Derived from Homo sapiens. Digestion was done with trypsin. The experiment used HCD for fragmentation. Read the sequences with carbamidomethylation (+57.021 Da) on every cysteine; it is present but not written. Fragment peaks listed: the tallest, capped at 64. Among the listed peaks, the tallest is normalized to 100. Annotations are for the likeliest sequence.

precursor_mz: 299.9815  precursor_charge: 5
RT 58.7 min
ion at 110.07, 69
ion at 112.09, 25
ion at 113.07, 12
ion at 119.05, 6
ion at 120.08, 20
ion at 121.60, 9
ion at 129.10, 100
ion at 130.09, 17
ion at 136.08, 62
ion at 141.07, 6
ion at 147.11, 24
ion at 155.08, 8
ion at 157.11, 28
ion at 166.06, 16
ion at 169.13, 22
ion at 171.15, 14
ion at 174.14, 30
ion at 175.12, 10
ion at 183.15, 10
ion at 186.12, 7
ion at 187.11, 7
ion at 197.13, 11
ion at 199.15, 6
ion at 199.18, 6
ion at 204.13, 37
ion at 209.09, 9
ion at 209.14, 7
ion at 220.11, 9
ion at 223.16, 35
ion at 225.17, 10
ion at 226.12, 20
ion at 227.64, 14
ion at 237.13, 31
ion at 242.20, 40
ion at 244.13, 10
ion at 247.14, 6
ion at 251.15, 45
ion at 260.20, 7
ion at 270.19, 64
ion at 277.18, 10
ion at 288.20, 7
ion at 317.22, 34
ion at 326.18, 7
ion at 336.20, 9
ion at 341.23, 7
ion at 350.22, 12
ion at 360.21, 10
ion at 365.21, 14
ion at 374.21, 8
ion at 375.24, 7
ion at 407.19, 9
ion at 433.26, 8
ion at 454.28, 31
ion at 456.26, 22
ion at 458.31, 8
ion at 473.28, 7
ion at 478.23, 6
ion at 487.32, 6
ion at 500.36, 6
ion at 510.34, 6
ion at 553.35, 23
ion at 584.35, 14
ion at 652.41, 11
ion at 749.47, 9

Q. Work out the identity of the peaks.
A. 110.07 -> H immonium, 112.09 -> R-NH3 immonium, 129.10 -> y1-H2O, 130.09 -> y1-NH3, 136.08 -> Y immonium, 147.11 -> y1, 169.13 -> internal-PV-CO, 171.15 -> internal-VV-CO, 186.12 -> y2-H2O, 187.11 -> y2-NH3, 197.13 -> internal-PV, 199.15 -> internal-VV, 204.13 -> y2, 209.14 -> internal-VH-CO, 223.16 -> internal-HI-CO, 227.64 -> y4++, 237.13 -> internal-VH, 242.20 -> a2, 244.13 -> internal-DK, 251.15 -> internal-HI, 270.19 -> b2, 277.18 -> y5++, 317.22 -> y3, 336.20 -> internal-VVH, 341.23 -> b3, 350.22 -> internal-VHI, 365.21 -> b6-H2O++, 374.21 -> b6++, 375.24 -> y7++, 407.19 -> internal-DKY, 433.26 -> internal-PVVH, 454.28 -> y4, 456.26 -> b4, 478.23 -> internal-ADKY, 553.35 -> y5, 584.35 -> b5, 652.41 -> y6, 749.47 -> y7

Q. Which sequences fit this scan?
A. RLADKYPVVHIGK
P(correct): 99%

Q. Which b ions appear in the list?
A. b2, b3, b4, b5 and b6.

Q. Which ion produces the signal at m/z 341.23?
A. At m/z 341.23 the ion is b3, which denotes the first 3 residues (RLA), charge 1+.